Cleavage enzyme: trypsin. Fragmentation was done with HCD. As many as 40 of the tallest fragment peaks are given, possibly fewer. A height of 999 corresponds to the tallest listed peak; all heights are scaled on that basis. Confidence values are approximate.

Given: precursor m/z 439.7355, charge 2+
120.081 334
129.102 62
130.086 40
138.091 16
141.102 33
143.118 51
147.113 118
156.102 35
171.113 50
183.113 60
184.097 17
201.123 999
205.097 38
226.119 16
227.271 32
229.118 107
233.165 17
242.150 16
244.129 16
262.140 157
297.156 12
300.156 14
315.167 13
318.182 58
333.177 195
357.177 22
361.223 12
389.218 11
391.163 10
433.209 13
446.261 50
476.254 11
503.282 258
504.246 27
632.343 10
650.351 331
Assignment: DLFGIADK, probability 99%
Chemical formula: C40H63N9O13
Theoretical neutral mass: 877.4545 Da
Precursor mass error: +2.2 ppm
Neutral mass: 877.456 Da
Specificity: one end was not made by the enzyme
Residues whose order the peaks leave open: D1-L2
Annotation:
- y1, 147.113
- y2, 262.140
- y3, 333.177
- y4, 446.261
- y5, 503.282
- y6, 650.351
- b2, 229.118
- b4, 433.209
- y1-H2O, 129.102
- y1-NH3, 130.086
- y2-H2O, 244.129
- y3-H2O, 315.167
- y6-H2O, 632.343
- a2, 201.123
- int GI-CO, 143.118
- int GI, 171.113
- int FG, 205.097
- int GIA, 242.150
- int IAD, 300.156
- int LFG, 318.182
- int GIAD, 357.177
- int FGIA, 389.218
- imm. F, 120.081